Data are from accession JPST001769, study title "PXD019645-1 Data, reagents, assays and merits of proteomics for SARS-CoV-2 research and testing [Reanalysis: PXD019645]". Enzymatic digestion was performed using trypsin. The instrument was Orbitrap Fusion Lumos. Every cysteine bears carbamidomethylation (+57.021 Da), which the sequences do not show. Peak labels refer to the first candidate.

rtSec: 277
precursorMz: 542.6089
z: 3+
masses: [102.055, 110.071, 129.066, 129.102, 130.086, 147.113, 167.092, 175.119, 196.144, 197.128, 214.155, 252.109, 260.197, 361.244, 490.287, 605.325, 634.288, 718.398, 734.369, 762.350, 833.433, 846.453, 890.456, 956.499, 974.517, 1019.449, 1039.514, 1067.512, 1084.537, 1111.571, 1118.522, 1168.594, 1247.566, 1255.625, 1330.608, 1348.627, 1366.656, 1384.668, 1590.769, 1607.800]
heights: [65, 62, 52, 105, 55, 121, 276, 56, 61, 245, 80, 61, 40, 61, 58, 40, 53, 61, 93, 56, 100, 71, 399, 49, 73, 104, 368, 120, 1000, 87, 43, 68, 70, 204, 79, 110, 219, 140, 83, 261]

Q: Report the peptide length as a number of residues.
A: 14 residues long.

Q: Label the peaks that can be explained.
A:
147.113 → y1 +K
260.197 → y2 +L
361.244 → y3 +T
490.287 → y4 +E
718.398 → y6 +EV
846.453 → y7 +Q
974.517 → y8 +Q
1111.571 → y9 +H
1168.594 → y10 +G
1255.625 → y11 +S
1384.668 → y12 +E
129.102 → y1-H2O
130.086 → y1-NH3
956.499 → y8-H2O
1366.656 → y12-H2O
634.288 → b6-H2O
762.350 → b7-H2O
1019.449 → b9-H2O
1118.522 → b10-H2O
1247.566 → b11-H2O
214.155 → a2
102.055 → E immonium
110.071 → H immonium

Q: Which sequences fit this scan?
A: QIESGHQQEVETLK
Certainty: confident, 99%
Next best: none in contention

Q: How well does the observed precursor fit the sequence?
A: Calculated m/z: 542.6092; error: -0.5 ppm.